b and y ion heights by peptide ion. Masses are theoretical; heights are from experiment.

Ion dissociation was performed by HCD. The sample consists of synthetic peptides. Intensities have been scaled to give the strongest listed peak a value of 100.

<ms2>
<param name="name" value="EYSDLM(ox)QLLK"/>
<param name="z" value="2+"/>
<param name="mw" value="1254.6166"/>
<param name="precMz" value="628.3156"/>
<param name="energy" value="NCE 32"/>
<mass_to_charge>147.113 260.197 293.113 373.281 380.145 381.233 482.263 501.340 563.794 648.375 761.459 876.486 963.518 1126.581</mass_to_charge>
<i>95.0 100.0 23.0 39.0 2.0 13.0 4.0 35.0 3.0 73.0 49.0 40.0 99.0 4.0</i>
<ion>"y(1)" "y(2)" "b(2)" "y(3)" "b(3)" "y(6)++" "y(8)++" "y(4)" "y(9)++" "y(5)" "y(6)" "y(7)" "y(8)" "y(9)"</ion>
</ms2>

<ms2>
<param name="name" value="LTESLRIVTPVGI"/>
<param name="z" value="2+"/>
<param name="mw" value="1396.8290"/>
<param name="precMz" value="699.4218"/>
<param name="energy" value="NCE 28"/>
<mass_to_charge>132.102 189.123 215.139 288.192 344.182 350.703 385.245 407.245 431.214 456.779 486.292 507.303 555.830 605.364 633.874 698.445 700.399 813.483 854.546 912.551 967.630 1013.599 1054.662 1183.704 1209.720 1266.742 1284.752</mass_to_charge>
<i>8.0 37.0 13.0 5.0 1.0 1.0 100.0 2.0 2.0 2.0 50.0 14.0 35.0 10.0 10.0 2.0 6.0 7.0 6.0 56.0 3.0 100.0 7.0 10.0 32.0 12.0 3.0</i>
<ion>"y(1)" "y(2)" "b(2)" "y(3)" "b(3)" "b(6)++" "y(4)" "b(7)++" "b(4)" "b(8)++" "y(5)" "b(9)++" "b(10)++" "b(11)++" "b(12)++" "y(7)" "b(6)" "b(7)" "y(8)" "b(8)" "y(9)" "b(9)" "y(10)" "y(11)" "b(11)" "b(12)" "y(12)"</ion>
</ms2>

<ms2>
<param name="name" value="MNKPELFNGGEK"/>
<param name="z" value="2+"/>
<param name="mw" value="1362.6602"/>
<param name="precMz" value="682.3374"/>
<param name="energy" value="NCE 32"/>
<mass_to_charge>147.113 246.091 276.155 333.177 374.186 390.198 471.238 495.748 504.241 559.796 600.281 616.817 651.310 764.394 893.436 974.476 990.489 1118.584 1232.627</mass_to_charge>
<i>6.0 12.0 1.0 2.0 3.0 6.0 1.0 7.0 10.0 16.0 1.0 2.0 11.0 11.0 10.0 1.0 100.0 6.0 2.0</i>
<ion>"y(1)" "b(2)" "y(2)" "y(3)" "b(3)" "y(4)" "b(4)" "y(9)++" "y(5)" "y(10)++" "b(5)" "y(11)++" "y(6)" "y(7)" "y(8)" "b(8)" "y(9)" "y(10)" "y(11)"</ion>
</ms2>

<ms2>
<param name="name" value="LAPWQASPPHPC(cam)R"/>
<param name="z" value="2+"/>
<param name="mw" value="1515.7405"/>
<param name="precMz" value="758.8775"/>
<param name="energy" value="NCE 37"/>
<mass_to_charge>175.119 185.128 382.187 432.202 525.251 569.261 596.319 618.291 666.314 666.817 763.367 850.399 921.436 1049.495 1235.574 1332.627</mass_to_charge>
<i>18.0 6.0 10.0 45.0 4.0 9.0 4.0 6.0 16.0 6.0 100.0 49.0 61.0 55.0 14.0 7.0</i>
<ion>"y(1)" "b(2)" "y(6)++" "y(3)" "y(9)++" "y(4)" "b(5)" "y(10)++" "y(5)" "y(11)++" "y(6)" "y(7)" "y(8)" "y(9)" "y(10)" "y(11)"</ion>
</ms2>

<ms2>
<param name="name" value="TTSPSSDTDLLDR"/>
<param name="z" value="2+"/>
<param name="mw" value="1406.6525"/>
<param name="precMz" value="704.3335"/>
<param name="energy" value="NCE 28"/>
<mass_to_charge>175.119 203.103 290.146 403.230 511.243 516.314 603.286 631.341 732.389 847.416 934.448 1021.480 1118.521 1205.564</mass_to_charge>
<i>6.7 16.7 8.3 8.3 1.7 13.3 100.0 8.3 20.0 16.7 33.3 41.7 91.6 46.7</i>
<ion>"y(1)" "b(2)" "y(2)" "y(3)" "y(9)++" "y(4)" "y(11)++" "y(5)" "y(6)" "y(7)" "y(8)" "y(9)" "b(11)" "y(11)"</ion>
</ms2>

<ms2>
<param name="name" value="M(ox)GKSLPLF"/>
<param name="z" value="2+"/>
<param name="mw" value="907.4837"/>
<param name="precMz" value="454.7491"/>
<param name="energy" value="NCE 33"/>
<mass_to_charge>166.086 205.064 279.170 315.668 333.159 376.223 420.191 533.275 630.328 743.412</mass_to_charge>
<i>100.0 3.0 9.0 23.0 8.0 9.0 5.0 60.0 10.0 14.0</i>
<ion>"y(1)" "b(2)" "y(2)" "b(6)++" "b(3)" "y(3)" "b(4)" "b(5)" "b(6)" "b(7)"</ion>
</ms2>

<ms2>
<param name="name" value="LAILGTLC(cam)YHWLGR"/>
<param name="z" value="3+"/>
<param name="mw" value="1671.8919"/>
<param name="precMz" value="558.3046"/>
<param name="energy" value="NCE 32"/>
<mass_to_charge>175.119 185.128 232.140 298.213 334.685 345.224 416.217 496.232 531.304 552.774 603.298 631.809 668.363 688.351 744.893 780.411 831.426 991.457 1104.541 1205.588 1262.610</mass_to_charge>
<i>14.0 66.0 20.0 32.0 4.0 13.0 4.0 20.0 30.0 21.0 17.0 100.0 43.0 84.0 24.0 11.0 39.0 38.0 8.0 4.0 11.0</i>
<ion>"y(1)" "b(2)" "y(2)" "b(3)" "y(5)++" "y(3)" "y(6)++" "y(7)++" "y(4)" "y(8)++" "y(9)++" "y(10)++" "y(5)" "y(11)++" "y(12)++" "y(13)++" "y(6)" "y(7)" "y(8)" "y(9)" "y(10)"</ion>
</ms2>

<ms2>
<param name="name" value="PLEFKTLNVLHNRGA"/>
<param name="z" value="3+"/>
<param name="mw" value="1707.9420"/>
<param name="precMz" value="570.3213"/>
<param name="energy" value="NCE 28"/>
<mass_to_charge>147.076 211.144 277.643 303.178 334.185 340.187 358.703 383.720 417.220 440.741 472.266 487.255 497.283 521.800 547.807 554.279 578.342 611.854 615.350 646.872 667.363 685.389 716.398 749.910 766.432 806.452 880.475 943.525 993.559 1042.593 1094.607</mass_to_charge>
<i>23.0 43.0 18.0 16.0 16.0 21.0 9.0 5.0 21.0 50.0 4.0 8.0 18.0 19.0 20.0 76.0 6.0 22.0 5.0 4.0 32.0 50.0 35.0 100.0 17.0 64.0 55.0 4.0 5.0 9.0 6.0</i>
<ion>"y(2)" "b(2)" "y(5)++" "y(3)" "y(6)++" "b(3)" "b(6)++" "y(7)++" "y(4)" "y(8)++" "b(8)++" "b(4)" "y(9)++" "b(9)++" "y(10)++" "y(5)" "b(10)++" "y(11)++" "b(5)" "b(11)++" "y(6)" "y(12)++" "b(6)" "y(13)++" "y(7)" "y(14)++" "y(8)" "b(8)" "y(9)" "b(9)" "y(10)"</ion>
</ms2>

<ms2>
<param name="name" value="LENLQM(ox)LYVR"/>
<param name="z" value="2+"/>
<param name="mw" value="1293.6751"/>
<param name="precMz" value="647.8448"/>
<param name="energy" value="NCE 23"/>
<mass_to_charge>175.119 243.134 274.187 357.177 413.218 437.251 469.760 470.261 526.781 550.335 591.303 598.320 697.370 745.355 825.429 858.439 938.513 1021.502 1052.556 1120.571 1181.598</mass_to_charge>
<i>37.5 62.5 29.2 51.4 6.9 40.3 5.6 26.4 94.4 19.4 22.2 12.5 48.6 8.3 100.0 11.1 36.1 11.1 84.7 16.7 6.9</i>
<ion>"y(1)" "b(2)" "y(2)" "b(3)" "y(6)++" "y(3)" "y(7)++" "b(4)" "y(8)++" "y(4)" "y(9)++" "b(5)" "y(5)" "b(6)" "y(6)" "b(7)" "y(7)" "b(8)" "y(8)" "b(9)" "y(9)"</ion>
</ms2>

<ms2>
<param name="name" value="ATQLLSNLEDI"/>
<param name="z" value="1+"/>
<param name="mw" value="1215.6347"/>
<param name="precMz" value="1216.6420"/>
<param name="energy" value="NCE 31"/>
<mass_to_charge>173.092 301.151 414.235 527.319 614.351 690.330 728.394 841.478</mass_to_charge>
<i>8.0 34.0 89.0 100.0 9.0 6.0 6.0 15.0</i>
<ion>"b(2)" "b(3)" "b(4)" "b(5)" "b(6)" "y(6)" "b(7)" "b(8)"</ion>
</ms2>